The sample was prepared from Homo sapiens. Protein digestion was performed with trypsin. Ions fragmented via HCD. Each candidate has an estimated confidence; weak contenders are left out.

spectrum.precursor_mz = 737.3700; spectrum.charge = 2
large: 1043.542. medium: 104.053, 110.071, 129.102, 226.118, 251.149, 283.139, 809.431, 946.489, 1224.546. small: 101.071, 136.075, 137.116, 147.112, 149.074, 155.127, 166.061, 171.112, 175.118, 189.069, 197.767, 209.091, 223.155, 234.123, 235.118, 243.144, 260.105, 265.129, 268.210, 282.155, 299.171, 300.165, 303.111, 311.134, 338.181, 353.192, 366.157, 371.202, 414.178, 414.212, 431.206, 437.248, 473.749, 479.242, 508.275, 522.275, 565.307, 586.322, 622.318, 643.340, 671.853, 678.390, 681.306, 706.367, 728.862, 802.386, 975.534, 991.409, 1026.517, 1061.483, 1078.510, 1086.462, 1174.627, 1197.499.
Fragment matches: y(1)+ 175.118, y(2)+ 338.181, y(3)+ 437.248, y(4)+ 565.307, y(5)+ 678.390, y(6)+ 809.431, y(7)+ 946.489, y(7)++ 473.749, y(8)+ 1043.542, y(8)++ 522.275, y(9)++ 586.322, y(10)++ 643.340, y(11)++ 671.853, b(2)+ 189.069, b(3)+ 303.111, b(4)+ 431.206, y(8)-NH3+ 1026.517, b(4)-NH3+ 414.178, p-NH3++ 728.862, internal PH 235.118, internal NK 243.144, internal GNK 300.165, internal PHM 366.157, internal PHMI 479.242, internal PHMIQV 706.367, imm(Q) 101.071, imm(M) 104.053, imm(H) 110.071, imm(Y) 136.075
Ranking:
#1 MGNKPHMIQVYR | 0.90
Molecular formula: C64H104N20O16S2; Monoisotopic mass: 1472.7381 Da; Precursor error: -8.6 ppm; Intensity explained: 58%; Bonds covered: 11 of 11; Source protein: Endoplasmic reticulum transmembrane helix translocase (ATP13A1, Q9HD20); Protein's organism: Homo sapiens